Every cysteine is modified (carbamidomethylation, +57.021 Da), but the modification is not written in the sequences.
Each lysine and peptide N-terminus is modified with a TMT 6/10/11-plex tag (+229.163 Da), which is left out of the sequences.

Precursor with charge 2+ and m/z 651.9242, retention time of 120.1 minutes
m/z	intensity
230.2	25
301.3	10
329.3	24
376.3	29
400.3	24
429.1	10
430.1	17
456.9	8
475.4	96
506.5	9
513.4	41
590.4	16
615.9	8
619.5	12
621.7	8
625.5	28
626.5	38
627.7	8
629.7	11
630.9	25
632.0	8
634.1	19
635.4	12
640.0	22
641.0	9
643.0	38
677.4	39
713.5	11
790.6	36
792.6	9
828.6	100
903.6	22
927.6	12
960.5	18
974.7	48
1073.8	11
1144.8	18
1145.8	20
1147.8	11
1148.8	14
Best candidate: VALLSDVK (confidence 99%)
Formula: C54[13C]8H109N11[15N]2O16 | Intensity explained: 63% | Bond coverage: 7 of 7 | Protein's organism: Homo sapiens | Residues the ladder does not order: none
Annotation: a(1) 301.3, b(1) 329.3, y(1) 376.3, b(2) 400.3, y(2) 475.4, b(3) 513.4, y(3) 590.4, b(4) 626.5, precursor-H2O^2 643.0, y(4) 677.4, b(5) 713.5, y(5) 790.6, b(6) 828.6, y(6) 903.6, b(7) 927.6, y(7) 974.7

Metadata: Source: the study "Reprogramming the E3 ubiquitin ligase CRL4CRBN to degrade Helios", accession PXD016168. This one is from Homo sapiens. Sample conditions: run type: fraction series; strain: Jurkat; material: cells; health: T-cell acute lymphoblastic leukemia cell line; time: 4 hours; tmt channels: vehicle (DMSO) x3, ALV1 1 µM, ALV2 1 µM; fraction: 10. Proteolytic enzyme: trypsin. MS instrument: Orbitrap Fusion Lumos | fragmentation: CID. MS2 resolution: low (0.5 m/z tolerance).